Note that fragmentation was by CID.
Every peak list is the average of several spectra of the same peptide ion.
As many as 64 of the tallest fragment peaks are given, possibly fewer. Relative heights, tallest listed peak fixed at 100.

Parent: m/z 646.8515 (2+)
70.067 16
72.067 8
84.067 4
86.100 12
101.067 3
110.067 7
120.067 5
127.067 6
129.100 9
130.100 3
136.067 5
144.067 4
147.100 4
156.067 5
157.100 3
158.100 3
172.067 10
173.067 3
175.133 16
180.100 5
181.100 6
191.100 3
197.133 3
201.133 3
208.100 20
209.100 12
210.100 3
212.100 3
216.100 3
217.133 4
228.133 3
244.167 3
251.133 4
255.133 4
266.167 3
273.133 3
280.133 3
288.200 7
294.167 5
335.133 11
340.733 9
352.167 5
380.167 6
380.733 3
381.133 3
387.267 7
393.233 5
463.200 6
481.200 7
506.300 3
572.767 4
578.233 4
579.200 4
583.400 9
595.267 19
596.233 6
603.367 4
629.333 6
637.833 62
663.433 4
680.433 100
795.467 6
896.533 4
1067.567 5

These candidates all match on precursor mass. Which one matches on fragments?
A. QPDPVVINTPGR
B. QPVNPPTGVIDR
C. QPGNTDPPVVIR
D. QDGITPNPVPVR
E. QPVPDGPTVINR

Candidate C: QPGNTDPPVVIR.

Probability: 0.99
Assigned peaks: immonium P = 70.067; a1 = 101.067; GN internal = 172.067; GN internal isotope = 173.067; b2-18 = 208.100; b2-17 = 209.100; b2-17 isotope = 210.100; NT internal = 216.100; a3 = 255.133; y2 = 288.200; y6^2+ = 340.733; b4-17 = 380.167; y3 = 387.267; b5-17 = 481.200; y5 = 583.400; b6-18 = 595.267; b6-17 = 596.233; precursor-18^2+ = 637.833; y6-17 = 663.433; y6 = 680.433; y7 = 795.467; y8 = 896.533; y10 = 1067.567